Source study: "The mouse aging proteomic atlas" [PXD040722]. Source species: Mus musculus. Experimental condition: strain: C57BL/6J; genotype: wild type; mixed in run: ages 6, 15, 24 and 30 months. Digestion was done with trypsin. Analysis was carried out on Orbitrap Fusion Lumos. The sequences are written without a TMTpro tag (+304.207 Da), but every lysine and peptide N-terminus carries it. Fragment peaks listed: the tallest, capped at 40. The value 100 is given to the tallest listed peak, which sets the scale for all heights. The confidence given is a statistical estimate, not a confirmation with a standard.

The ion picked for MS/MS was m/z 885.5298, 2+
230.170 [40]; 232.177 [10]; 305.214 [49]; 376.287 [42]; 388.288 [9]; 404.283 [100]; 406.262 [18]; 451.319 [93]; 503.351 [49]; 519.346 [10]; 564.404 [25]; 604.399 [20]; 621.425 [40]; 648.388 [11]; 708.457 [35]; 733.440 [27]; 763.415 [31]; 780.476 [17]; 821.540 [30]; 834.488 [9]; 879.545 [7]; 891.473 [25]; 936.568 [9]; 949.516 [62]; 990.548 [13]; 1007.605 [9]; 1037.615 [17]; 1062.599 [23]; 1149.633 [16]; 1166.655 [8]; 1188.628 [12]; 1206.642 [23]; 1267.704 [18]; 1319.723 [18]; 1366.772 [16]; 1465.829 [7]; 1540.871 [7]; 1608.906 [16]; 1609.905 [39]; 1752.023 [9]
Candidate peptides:
1) VVTETDLSGIK [0.99]
Modified residues: only the fixed ones
Calculated monoisotopic mass: 1769.0432 Da
Error: +1.1 ppm
Protein: Isoform 5 of Dystonin (Dst, Q91ZU6-5)
Protein positions: 1756-1766
Species: Mus musculus
Measured neutral mass: 1769.045 Da
Residues whose order the peaks leave open: none
Peak labels:
ion	m/z
cleaved tag	305.21
a1	376.29
b1	404.28
y1	451.32
b2	503.35
y2	564.40
b3	604.40
y3	621.43
y4	708.46
b4	733.44
y5	821.54
b5	834.49
y6	936.57
b6	949.52
y7	1037.62
b7	1062.60
b8	1149.63
y8	1166.66
b9	1206.64
y9	1267.70
y10	1366.77